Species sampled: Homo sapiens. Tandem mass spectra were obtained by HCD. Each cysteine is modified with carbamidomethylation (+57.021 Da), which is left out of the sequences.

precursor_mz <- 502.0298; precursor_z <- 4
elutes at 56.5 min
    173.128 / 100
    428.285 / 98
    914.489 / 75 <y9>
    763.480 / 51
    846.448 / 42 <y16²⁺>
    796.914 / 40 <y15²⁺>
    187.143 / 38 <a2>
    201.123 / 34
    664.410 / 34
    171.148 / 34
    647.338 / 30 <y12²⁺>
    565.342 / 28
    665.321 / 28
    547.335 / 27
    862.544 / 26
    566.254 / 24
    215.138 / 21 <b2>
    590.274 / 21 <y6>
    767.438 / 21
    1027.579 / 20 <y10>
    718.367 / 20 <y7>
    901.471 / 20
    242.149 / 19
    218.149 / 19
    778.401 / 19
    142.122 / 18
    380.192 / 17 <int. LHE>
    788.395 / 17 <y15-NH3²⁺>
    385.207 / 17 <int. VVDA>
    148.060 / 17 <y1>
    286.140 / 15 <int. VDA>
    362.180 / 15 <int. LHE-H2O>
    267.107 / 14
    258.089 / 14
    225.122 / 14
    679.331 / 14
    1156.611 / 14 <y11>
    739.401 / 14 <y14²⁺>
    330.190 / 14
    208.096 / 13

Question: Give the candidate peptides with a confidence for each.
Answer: ITVVDALHEIPVKKGEGAE
Reliability: firm
Not ruled out: none found
Probably mixed in: LQGSMLKPSSLVVVHPLAK/4 at m/z 501.80, with 218.149 (y2), 242.149 (b2), 428.285 (y4), 565.342 (y5), 664.410 (y6), 763.480 (y7), 862.544 (y8)